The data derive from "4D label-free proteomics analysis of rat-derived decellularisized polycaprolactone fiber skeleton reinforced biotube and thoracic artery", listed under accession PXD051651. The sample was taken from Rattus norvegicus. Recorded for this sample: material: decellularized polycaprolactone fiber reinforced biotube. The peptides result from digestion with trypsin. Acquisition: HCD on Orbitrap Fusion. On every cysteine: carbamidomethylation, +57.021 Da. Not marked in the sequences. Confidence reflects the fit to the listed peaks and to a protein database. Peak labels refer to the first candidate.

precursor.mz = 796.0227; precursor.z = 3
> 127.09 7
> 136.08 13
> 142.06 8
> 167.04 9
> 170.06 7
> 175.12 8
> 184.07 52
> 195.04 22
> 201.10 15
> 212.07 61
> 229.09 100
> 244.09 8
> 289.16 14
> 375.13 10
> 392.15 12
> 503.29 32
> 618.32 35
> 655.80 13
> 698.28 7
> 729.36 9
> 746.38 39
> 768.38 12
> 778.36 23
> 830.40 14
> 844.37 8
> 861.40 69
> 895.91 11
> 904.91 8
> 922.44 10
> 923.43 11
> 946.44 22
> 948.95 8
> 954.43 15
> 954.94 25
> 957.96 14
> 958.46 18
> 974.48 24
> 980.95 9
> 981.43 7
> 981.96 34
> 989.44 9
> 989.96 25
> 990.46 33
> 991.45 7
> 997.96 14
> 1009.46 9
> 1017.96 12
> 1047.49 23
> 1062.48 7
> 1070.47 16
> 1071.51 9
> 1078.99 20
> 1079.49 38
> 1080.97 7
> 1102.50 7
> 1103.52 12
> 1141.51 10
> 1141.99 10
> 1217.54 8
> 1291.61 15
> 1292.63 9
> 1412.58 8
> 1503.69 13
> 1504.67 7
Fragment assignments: -
Putative IDs: not identified